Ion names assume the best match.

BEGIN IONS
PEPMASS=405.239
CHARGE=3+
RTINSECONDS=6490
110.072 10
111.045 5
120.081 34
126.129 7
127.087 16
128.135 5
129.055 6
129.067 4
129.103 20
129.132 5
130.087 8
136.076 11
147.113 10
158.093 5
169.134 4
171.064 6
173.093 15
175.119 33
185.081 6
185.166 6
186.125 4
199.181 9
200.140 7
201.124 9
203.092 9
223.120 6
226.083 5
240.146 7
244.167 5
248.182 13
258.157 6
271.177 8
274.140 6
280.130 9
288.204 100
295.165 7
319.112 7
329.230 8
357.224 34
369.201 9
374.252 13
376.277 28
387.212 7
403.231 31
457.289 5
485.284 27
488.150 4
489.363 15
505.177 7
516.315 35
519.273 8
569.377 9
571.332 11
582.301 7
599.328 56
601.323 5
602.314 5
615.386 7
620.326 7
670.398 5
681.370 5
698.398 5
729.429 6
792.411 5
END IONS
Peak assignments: 175.12 is y1+ +R; 288.20 is y2+ +L; 403.23 is y3+ +D; 516.32 is y4+ +L; 615.39 is y5+ +V; 729.43 is y6+ +N; 258.16 is b2+ +RT; 357.22 is b3+ +V; 485.28 is b4+ +Q; 599.33 is b5+ +N; 698.40 is b6+ +V; 158.09 is y1-NH3+; 271.18 is y2-NH3+; 240.15 is b2-H2O+; 582.30 is b5-NH3+; 681.37 is b6-NH3+; 329.23 is a3+; 457.29 is a4+; 571.33 is a5+; 670.40 is a6+; 201.12 is internal-TV
Candidate: RTVQNVLDLR
Assignment confidence: 99%
Formula: C51H92N18O16 | Bond coverage: 8 of 9 | Organism: Homo sapiens | Neutral mass: 1212.695 Da | Residues the ladder does not order: R1-T2

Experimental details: Organism of origin: Homo sapiens. Sample conditions: strain: HEK293T; material: cells; method: Q Exactive, data-dependent MS/MS. enzyme=trypsin. Fragmentation was carried out by HCD.